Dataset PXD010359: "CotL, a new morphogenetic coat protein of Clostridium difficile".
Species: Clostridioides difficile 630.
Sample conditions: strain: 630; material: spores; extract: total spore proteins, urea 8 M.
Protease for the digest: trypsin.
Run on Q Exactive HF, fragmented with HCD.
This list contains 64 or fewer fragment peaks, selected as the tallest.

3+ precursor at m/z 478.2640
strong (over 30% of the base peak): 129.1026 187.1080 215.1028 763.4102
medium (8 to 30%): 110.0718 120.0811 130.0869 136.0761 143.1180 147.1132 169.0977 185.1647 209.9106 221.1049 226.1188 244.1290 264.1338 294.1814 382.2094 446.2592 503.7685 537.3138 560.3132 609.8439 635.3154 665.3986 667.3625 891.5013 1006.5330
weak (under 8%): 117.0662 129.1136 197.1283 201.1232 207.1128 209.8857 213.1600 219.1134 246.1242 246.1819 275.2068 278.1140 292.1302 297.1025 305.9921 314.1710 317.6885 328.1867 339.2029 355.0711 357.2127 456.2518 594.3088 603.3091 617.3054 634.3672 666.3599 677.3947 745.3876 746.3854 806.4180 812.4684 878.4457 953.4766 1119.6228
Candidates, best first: {"VDVLDKPEAYRK": 0.99}
Modifications: none | Monoisotopic mass: 1431.7722 Da | Share of listed intensity explained: 65% | Bonds covered: 9 of 11 | Organism: Clostridioides difficile | Measured neutral mass: 1431.770 Da
Explained peaks: 147.1132: y1, 537.3138: y4, 666.3599: y5, 763.4102: y6, 382.2094: y6²⁺, 891.5013: y7, 446.2592: y7²⁺, 1006.5330: y8, 503.7685: y8²⁺, 1119.6228: y9, 560.3132: y9²⁺, 609.8439: y10²⁺, 667.3625: y11²⁺, 215.1028: b2, 314.1710: b3, 129.1026: y1-H2O, 130.0869: y1-NH3, 746.3854: y6-NH3, 187.1080: a2, 185.1647: internal-VL-CO, 213.1600: internal-VL, 244.1290: internal-DK, 328.1867: internal-DVL, 357.2127: internal-LDK, 617.3054: internal-PEAYR, 129.1136: immonium R, 136.0761: immonium Y